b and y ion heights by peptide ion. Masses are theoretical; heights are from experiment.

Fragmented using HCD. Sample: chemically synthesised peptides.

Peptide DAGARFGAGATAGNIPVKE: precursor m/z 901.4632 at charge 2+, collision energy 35
148.060, 20 <y1> | 187.071, 30 <b2> | 244.093, 40 <b3> | 276.155, 999 <y2>
315.130, 20 <b4> | 375.224, 70 <y3> | 402.193, 10 <b9 2+> | 437.712, 30 <b10 2+>
471.231, 60 <b5> | 472.277, 689 <y4> | 488.236, 80 <b11 2+> | 523.754, 30 <b12 2+>
552.265, 80 <b13 2+> | 585.361, 40 <y5> | 609.286, 50 <b14 2+> | 618.299, 30 <b6>
665.829, 120 <b15 2+> | 675.321, 20 <b7> | 714.355, 20 <b16 2+> | 746.358, 40 <b8>
756.425, 20 <y7> | 803.379, 40 <b9> | 827.462, 20 <y8> | 843.950, 80 <y18 2+>
874.417, 100 <b10> | 975.464, 80 <b11> | 1046.501, 50 <b12> | 1103.523, 90 <b13>
1217.566, 370 <b14> | 1330.650, 240 <b15> | 1526.771, 30 <b17>

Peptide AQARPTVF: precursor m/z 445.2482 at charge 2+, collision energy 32
166.086, 889 <y1> | 200.103, 250 <b2> | 265.155, 60 <y2> | 313.174, 40 <b6 2+>
427.241, 180 <b4> | 463.255, 70 <y4> | 619.356, 100 <y5> | 625.342, 659 <b6>
690.393, 999 <y6> | 724.410, 380 <b7>

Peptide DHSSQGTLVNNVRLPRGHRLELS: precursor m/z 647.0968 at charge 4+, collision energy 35
106.050, 50 <y1> | 110.071, 190 <immonium H> | 219.134, 20 <y2> | 253.093, 999 <b2>
340.125, 130 <b3> | 427.157, 20 <b4> | 516.302, 10 <y13 3+> | 532.802, 20 <y9 2+>
554.317, 10 <y14 3+> | 589.344, 20 <y10 2+> | 625.034, 10 <y16 3+> | 658.717, 20 <y17 3+>
677.724, 160 <y18 3+> | 709.042, 20 <b19 3+> | 720.410, 160 <y19 3+> | 749.421, 400 <y20 3+>
754.421, 10 <y6> | 778.431, 859 <y21 3+> | 811.442, 20 <y7> | 830.971, 10 <y14 2+>
880.506, 20 <y15 2+> | 937.048, 10 <y16 2+> | 1016.082, 20 <y18 2+>

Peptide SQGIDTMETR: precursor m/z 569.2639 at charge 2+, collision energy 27
175.119, 30 <y1> | 216.098, 490 <b2> | 273.119, 220 <b3> | 276.167, 70 <y2>
386.203, 50 <b4> | 405.209, 40 <y3> | 501.230, 20 <b5> | 525.748, 30 <y9 2+>
536.250, 60 <y4> | 637.297, 140 <y5> | 752.324, 480 <y6> | 865.408, 110 <y7>
922.430, 999 <y8>

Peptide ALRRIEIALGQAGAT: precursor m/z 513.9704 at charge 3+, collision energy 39
120.066, 390 <y1> | 185.128, 30 <b2> | 191.103, 70 <y2> | 249.169, 20 <b4 2+>
341.230, 20 <b3> | 370.232, 170 <b6 2+> | 426.774, 50 <b7 2+> | 462.293, 260 <b8 2+>
497.331, 20 <b4> | 518.835, 220 <b9 2+> | 547.346, 559 <b10 2+> | 611.375, 999 <b11 2+>
646.893, 160 <b12 2+> | 675.404, 400 <b13 2+> | 710.923, 20 <b14 2+> | 739.457, 10 <b6>
923.578, 10 <b8> | 1093.684, 30 <b10>

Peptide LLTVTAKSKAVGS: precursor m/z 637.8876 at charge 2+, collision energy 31
106.050, 15 <y1> | 163.071, 76 <y2> | 227.175, 696 <b2> | 262.140, 91 <y3>
328.223, 454 <b3> | 333.177, 30 <y4> | 424.745, 166 <y9 2+> | 427.292, 45 <b4>
461.272, 61 <y5> | 474.280, 197 <y10 2+> | 507.321, 91 <b10 2+> | 524.803, 999 <y11 2+>
528.339, 45 <b5> | 548.304, 182 <y6> | 556.856, 136 <b11 2+> | 581.346, 318 <y12 2+>
585.366, 136 <b12 2+> | 599.376, 30 <b6> | 676.399, 212 <y7> | 747.436, 272 <y8>
814.503, 30 <b8> | 848.484, 620 <y9> | 942.598, 45 <b9> | 947.552, 197 <y10>
1013.635, 91 <b10> | 1048.600, 363 <y11> | 1112.704, 15 <b11>